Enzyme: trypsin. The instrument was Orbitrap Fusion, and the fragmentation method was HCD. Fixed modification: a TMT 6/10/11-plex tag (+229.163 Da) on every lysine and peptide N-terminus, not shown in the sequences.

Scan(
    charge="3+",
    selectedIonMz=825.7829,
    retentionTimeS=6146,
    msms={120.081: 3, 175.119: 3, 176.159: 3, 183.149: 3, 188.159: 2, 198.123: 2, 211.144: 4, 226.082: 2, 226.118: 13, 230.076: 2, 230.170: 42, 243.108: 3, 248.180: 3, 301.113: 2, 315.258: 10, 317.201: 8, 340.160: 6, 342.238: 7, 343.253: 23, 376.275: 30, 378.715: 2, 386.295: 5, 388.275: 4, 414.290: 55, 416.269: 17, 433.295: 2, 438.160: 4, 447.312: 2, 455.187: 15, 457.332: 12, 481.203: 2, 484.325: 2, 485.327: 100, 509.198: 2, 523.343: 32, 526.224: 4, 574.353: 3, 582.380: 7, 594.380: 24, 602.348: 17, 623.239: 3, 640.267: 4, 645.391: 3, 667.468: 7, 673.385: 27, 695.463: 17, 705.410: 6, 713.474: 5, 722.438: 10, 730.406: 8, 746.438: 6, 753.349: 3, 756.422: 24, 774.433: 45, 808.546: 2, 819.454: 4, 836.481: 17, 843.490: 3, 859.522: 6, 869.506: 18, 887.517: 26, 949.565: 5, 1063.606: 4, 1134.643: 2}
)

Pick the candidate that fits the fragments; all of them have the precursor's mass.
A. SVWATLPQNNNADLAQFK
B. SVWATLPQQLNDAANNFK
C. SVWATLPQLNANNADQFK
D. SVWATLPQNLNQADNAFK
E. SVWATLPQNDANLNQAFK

The answer is E, SVWATLPQNDANLNQAFK. b and y ion matches: 9 for A, 8 for B, 8 for C, 9 for D and 14 for E.

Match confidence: 0.99
Assigned peaks:
120.081	Imm-F
183.149	LP-CO internal
198.123	PQ-CO internal
211.144	LP internal
226.118	PQ internal
230.076	ND internal
230.170	whole tag
243.108	QN internal
301.113	NDA internal
317.201	b(1)
340.160	PQN internal
376.275	y(1)
388.275	a(2)
416.269	b(2)
455.187	PQND internal
523.343	y(2)
526.224	PQNDA internal
574.353	a(3)
594.380	y(3)
602.348	b(3)
640.267	PQNDAN internal
645.391	a(4)
673.385	b(4)
705.410	y(4)-NH3
722.438	y(4)
746.438	a(5)
756.422	b(5)-H2O
774.433	b(5)
819.454	y(5)-NH3
836.481	y(5)
859.522	a(6)
869.506	b(6)-H2O
887.517	b(6)
949.565	y(6)
1063.606	y(7)
1134.643	y(8)